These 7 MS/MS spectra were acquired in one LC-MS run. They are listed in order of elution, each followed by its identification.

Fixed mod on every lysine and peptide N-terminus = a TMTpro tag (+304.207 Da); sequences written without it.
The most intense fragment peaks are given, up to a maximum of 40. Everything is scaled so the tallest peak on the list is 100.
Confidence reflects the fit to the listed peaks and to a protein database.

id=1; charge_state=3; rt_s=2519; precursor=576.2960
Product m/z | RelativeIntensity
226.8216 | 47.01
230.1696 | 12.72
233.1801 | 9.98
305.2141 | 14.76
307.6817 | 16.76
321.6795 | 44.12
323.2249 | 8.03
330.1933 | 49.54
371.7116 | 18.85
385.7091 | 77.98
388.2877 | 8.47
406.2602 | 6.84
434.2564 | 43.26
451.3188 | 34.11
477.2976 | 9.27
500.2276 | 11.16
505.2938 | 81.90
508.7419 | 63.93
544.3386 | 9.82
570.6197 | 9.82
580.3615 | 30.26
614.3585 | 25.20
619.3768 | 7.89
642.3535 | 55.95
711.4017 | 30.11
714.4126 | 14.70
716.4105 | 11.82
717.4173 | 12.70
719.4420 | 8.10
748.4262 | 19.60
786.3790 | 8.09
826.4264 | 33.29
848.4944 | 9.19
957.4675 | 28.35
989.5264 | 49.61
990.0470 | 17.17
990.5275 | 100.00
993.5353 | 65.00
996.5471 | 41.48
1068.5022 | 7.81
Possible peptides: {"EAHQMDMEK": "very strong"}
Modified residues: only the fixed ones
Theoretical neutral mass: 1725.8675 Da
Cleavages seen: 8 of 8
Source protein: Mevalonate kinase (Bd1628, Q6MMK0)
Order not fixed by the main ion series: none
Labelled peaks:
451.3188 → y1
580.3615 → y2
711.4017 → y3
826.4264 → y4
957.4675 → y5
434.2564 → b1
505.2938 → b2
642.3535 → b3
321.6795 → b3^2
385.7091 → b4^2
508.7419 → b6^2
1068.5022 → y6-NH3
500.2276 → b6-NH3^2
406.2602 → a1
477.2976 → a2
614.3585 → a3
570.6197 → p-NH3^3
305.2141 → intact tag

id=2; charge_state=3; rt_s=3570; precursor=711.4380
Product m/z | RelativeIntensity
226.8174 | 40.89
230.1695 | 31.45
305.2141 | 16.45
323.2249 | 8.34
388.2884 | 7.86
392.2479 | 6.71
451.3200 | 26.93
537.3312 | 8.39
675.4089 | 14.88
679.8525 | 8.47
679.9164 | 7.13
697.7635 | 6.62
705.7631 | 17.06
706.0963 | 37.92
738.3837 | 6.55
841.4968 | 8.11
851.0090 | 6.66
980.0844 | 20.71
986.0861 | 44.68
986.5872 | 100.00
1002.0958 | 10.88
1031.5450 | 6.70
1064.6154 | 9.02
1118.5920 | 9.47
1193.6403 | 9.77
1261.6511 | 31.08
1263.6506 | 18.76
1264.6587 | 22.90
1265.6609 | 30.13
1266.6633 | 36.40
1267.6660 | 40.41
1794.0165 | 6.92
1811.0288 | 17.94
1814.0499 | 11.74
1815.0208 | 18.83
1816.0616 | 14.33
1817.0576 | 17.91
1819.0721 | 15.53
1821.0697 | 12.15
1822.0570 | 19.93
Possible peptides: {"VRDLFEQGKK": "strong"}
Modified residues: only the fixed ones
Theoretical neutral mass: 2131.2935 Da
Cleavages seen: 3 of 9
Source protein: ATP-dependent zinc metalloprotease FtsH 1 (ftsH1, Q6MLS7)
Order not fixed by the main ion series: V1-D3, L4-E6, Q7-K9
Labelled peaks:
451.3200 → y1
675.4089 → b3
1064.6154 → b6
841.4968 → b9^2
705.7631 → p-NH3^3
305.2141 → intact tag
706.0963 → p-NH3^3 iso1

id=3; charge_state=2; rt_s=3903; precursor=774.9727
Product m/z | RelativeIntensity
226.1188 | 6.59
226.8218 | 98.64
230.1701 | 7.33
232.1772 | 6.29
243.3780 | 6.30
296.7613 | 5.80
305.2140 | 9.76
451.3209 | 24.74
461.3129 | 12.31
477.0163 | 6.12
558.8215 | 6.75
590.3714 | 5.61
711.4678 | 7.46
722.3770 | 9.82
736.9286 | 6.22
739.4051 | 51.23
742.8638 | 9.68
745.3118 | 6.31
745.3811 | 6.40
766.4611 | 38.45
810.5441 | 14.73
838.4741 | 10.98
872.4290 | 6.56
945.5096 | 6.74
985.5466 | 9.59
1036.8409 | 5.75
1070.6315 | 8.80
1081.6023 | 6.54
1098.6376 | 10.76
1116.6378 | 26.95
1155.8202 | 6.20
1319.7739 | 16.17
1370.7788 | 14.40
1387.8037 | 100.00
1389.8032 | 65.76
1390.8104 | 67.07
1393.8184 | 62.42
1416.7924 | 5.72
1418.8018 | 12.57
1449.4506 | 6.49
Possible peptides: {"RYDVFLK": "very strong"}
Modified residues: only the fixed ones
Theoretical neutral mass: 1547.9321 Da
Cleavages seen: 5 of 6
Source protein: Uncharacterized protein (Bd2737, Q6MJN5)
Order not fixed by the main ion series: Y2-D3
Labelled peaks:
451.3209 → y1
711.4678 → y3
810.5441 → y4
461.3129 → b1
739.4051 → b3
838.4741 → b4
985.5466 → b5
1098.6376 → b6
1070.6315 → y6-H2O
722.3770 → b3-NH3
1081.6023 → b6-NH3
766.4611 → p-NH3^2
305.2140 → intact tag

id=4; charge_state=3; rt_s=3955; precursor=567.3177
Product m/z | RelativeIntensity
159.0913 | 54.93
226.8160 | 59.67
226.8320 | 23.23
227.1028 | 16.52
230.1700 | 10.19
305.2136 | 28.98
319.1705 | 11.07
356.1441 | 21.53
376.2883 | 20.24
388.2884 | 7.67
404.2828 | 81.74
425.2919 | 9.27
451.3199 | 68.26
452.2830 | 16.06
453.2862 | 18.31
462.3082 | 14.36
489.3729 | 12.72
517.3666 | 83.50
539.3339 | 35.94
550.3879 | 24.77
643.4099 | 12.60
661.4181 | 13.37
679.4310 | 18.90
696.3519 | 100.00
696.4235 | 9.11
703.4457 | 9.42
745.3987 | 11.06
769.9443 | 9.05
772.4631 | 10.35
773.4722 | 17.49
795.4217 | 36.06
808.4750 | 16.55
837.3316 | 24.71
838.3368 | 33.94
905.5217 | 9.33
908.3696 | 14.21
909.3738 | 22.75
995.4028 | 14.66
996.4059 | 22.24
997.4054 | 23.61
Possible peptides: {"FEDVPEEVK": "very strong"}
Modified residues: only the fixed ones
Theoretical neutral mass: 1698.9325 Da
Cleavages seen: 7 of 8
Source protein: Lipoprotein (Bd3118, Q6MIN5)
Order not fixed by the main ion series: E2-D3
Labelled peaks:
451.3199 → y1
550.3879 → y2
679.4310 → y3
808.4750 → y4
905.5217 → y5
452.2830 → b1
696.3519 → b3
795.4217 → b4
661.4181 → y3-H2O
356.1441 → internal-PEE
305.2136 → intact tag

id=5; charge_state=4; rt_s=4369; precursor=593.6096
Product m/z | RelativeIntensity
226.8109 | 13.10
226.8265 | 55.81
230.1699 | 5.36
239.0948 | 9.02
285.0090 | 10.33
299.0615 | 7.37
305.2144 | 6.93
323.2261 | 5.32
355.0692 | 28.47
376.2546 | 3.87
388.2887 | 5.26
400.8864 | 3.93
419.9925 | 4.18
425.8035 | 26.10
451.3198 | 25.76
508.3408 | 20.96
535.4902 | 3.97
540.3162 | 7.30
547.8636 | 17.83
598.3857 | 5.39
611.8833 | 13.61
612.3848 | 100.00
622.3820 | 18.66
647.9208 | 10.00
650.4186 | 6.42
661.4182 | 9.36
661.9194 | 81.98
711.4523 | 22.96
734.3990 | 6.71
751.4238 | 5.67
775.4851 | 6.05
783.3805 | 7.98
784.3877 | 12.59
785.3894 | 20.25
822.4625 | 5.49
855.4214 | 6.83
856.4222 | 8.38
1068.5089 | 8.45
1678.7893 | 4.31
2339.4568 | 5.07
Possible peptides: {"KLPFEVVQAENGK": "very strong"}
Modified residues: only the fixed ones
Theoretical neutral mass: 2370.4093 Da
Cleavages seen: 10 of 12
Source protein: Sensory/regulatory protein RpfC (Bd0596, Q6MQ84)
Order not fixed by the main ion series: K1-L2, P3-F4
Labelled peaks:
451.3198 → y1
508.3408 → y2
622.3820 → y3
751.4238 → y4
822.4625 → y5
425.8035 → b2^2
547.8636 → b4^2
612.3848 → b5^2
661.9194 → b6^2
711.4523 → b7^2
775.4851 → b8^2
734.3990 → y4-NH3
305.2144 → intact tag

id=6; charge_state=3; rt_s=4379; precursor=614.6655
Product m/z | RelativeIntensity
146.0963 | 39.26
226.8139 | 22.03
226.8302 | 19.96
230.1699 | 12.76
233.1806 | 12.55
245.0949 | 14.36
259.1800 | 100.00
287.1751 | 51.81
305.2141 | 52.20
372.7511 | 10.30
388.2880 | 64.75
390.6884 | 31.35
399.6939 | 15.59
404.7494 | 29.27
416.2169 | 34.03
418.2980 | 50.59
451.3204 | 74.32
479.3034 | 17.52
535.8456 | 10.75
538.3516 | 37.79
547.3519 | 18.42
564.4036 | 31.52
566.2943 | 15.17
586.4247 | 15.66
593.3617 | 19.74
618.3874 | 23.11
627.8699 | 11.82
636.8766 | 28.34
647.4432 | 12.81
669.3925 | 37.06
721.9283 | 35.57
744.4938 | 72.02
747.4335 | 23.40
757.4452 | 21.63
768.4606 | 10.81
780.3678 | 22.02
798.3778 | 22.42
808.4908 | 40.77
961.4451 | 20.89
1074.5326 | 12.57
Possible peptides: {"M[Oxidation]NMTYLVMSK": "strong"}
Modified residues: oxidation on M1
Theoretical neutral mass: 1840.9746 Da
Cleavages seen: 7 of 9
Source protein: Glutamine--tRNA ligase (glnS, Q6MN89)
Order not fixed by the main ion series: M1-N2, M3-T4
Labelled peaks:
451.3204 → y1
538.3516 → y2
669.3925 → y3
768.4606 → y4
566.2943 → b2
798.3778 → b4
961.4451 → b5
1074.5326 → b6
780.3678 → b4-H2O
305.2141 → intact tag

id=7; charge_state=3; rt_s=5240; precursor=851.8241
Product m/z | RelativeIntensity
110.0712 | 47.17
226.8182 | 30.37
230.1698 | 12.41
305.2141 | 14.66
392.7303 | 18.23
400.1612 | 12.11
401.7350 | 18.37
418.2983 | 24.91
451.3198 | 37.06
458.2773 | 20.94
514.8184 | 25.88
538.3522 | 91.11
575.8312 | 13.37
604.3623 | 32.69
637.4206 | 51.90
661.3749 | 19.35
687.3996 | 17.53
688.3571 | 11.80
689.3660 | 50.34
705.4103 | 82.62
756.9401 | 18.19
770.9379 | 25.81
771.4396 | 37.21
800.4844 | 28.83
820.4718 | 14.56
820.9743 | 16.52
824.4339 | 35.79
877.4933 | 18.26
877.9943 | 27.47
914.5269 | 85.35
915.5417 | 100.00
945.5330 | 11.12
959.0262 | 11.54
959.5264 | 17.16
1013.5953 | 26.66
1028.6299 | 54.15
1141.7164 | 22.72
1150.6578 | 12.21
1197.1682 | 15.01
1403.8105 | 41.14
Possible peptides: {"LGETPILIFDHVNYVSK": "very strong"}
Modified residues: only the fixed ones
Theoretical neutral mass: 2552.4500 Da
Cleavages seen: 13 of 16
Source protein: Uncharacterized conserved (Bd1075, Q6MNZ7)
Order not fixed by the main ion series: G2-E3, P5-I6, F9-D10
Labelled peaks:
451.3198 → y1
538.3522 → y2
637.4206 → y3
800.4844 → y4
914.5269 → y5
1013.5953 → y6
1150.6578 → y7
575.8312 → y7^2
418.2983 → b1
604.3623 → b3
705.4103 → b4
915.5417 → b6
1028.6299 → b7
1141.7164 → b8
1403.8105 → b10
770.9379 → b11^2
820.4718 → b12^2
877.4933 → b13^2
959.0262 → b14^2
687.3996 → b4-H2O
400.1612 → internal-FDH
110.0712 → imm. H
305.2141 → intact tag
771.4396 → b11^2 iso1
820.9743 → b12^2 iso1
877.9943 → b13^2 iso1
959.5264 → b14^2 iso1

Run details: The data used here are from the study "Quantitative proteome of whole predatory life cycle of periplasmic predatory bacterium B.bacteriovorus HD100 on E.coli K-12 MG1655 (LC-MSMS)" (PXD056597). The origin of the sample is Bdellovibrio bacteriovorus HD100. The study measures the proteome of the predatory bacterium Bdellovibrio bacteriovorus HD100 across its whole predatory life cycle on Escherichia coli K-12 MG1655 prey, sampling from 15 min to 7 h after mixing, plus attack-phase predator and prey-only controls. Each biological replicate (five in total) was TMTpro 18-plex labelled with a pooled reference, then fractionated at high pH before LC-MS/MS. The sample: strain: HD100 and K-12 MG1655; material: cell pellet; genotype: wild type; medium: Ca/HEPES buffer. Enzyme used for proteolysis: trypsin. The peptides were measured on Orbitrap Fusion Lumos.